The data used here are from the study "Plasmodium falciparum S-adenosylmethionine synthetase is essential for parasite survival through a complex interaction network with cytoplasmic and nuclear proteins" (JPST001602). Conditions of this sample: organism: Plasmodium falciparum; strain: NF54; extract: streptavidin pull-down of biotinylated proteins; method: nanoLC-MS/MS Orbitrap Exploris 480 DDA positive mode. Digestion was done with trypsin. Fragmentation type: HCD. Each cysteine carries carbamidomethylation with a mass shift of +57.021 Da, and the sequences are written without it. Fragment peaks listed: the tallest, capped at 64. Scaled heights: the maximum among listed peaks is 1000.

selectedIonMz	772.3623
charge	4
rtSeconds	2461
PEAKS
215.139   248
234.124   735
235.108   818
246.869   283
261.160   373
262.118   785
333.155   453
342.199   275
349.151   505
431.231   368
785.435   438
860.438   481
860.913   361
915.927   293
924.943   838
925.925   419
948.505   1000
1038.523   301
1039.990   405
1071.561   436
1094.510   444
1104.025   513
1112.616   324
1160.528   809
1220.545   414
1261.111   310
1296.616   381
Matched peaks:
860.438: y7
1220.545: y10
924.943: y15 2+
1160.528: y19 2+
235.108: b2
349.151: b3
915.927: y15-H2O 2+
1094.510: y18-NH3 2+
333.155: int NFA
Best match: SFNFASLDENIEEEIKNMDKDDQNLK
How sure: 0.60
Could also be: none in contention
Precursor neutral mass: 3085.420 Da